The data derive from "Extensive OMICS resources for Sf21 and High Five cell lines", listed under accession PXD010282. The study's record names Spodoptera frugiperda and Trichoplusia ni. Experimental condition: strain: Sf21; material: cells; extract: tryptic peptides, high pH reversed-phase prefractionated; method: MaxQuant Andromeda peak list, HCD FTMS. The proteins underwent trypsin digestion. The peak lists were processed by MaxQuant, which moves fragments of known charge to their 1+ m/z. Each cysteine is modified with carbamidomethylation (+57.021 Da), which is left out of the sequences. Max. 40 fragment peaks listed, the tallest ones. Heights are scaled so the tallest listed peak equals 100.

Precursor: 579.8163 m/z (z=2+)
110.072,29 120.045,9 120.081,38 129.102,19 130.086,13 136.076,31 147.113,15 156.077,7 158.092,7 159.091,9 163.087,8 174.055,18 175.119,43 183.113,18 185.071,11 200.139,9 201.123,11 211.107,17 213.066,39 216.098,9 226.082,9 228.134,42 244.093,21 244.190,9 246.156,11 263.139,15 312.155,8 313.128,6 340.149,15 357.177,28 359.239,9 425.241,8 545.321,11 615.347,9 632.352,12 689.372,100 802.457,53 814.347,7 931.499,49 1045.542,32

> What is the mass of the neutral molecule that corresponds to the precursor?
Computed: 1157.618 Da. Method: (m/z − 1.00728) × 2.

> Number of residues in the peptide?
The peptide has 10 residues.

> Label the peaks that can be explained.
158.092 is y1-NH3, 159.091 is imm(W), 175.119 is y1, 200.139 is a2, 211.107 is b2-NH3, 216.098 is internal NE-CO, 226.082 is internal NE-H2O, 228.134 is b2, 244.093 is internal NE, 246.156 is y2, 340.149 is b3-NH3, 357.177 is b3, 359.239 is y3, 545.321 is y4, 632.352 is y5, 689.372 is y6, 802.457 is y7, 931.499 is y8, 1045.542 is y9

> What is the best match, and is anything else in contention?
INELGSWLAR
How sure: 0.99